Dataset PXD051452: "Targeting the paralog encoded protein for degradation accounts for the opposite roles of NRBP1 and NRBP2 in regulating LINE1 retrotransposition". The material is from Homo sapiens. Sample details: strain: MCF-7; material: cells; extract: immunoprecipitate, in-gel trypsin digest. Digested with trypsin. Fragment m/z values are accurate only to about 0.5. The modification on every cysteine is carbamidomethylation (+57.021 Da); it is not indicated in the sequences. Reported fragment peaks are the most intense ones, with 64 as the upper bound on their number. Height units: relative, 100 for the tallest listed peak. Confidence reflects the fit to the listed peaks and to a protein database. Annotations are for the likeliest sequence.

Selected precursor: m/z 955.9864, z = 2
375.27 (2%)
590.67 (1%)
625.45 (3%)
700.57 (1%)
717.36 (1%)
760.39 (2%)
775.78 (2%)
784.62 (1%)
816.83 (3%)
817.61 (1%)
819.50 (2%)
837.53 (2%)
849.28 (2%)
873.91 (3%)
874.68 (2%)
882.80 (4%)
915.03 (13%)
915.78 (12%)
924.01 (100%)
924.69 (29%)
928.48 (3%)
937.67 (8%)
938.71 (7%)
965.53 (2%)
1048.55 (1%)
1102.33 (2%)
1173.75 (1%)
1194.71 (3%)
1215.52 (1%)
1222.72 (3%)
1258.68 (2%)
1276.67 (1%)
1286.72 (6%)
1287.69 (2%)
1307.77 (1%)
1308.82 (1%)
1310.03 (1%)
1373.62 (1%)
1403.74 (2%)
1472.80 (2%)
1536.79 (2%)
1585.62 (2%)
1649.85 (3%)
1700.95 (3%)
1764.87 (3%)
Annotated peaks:
- b11, 1286.72
- y5, 625.45
- b14, 1649.85
- b15, 1764.87
- y10, 1194.71
- b8-H2O, 928.48
- b11 13C, 1287.69
- y8, 965.53
- b13, 1536.79
- y3, 375.27
- y12-H2O, 1403.74
- b6, 717.36
Proposed peptide: LTM(+15.99)QNLNDRLASYLDK
Conf.: strong, 95%
Modifications: oxidation on M3
Elemental formula: C81H135N23O28S
Monoisotopic mass: 1909.9568 Da
Mass error: +0.8 ppm
Share of listed intensity explained: 13%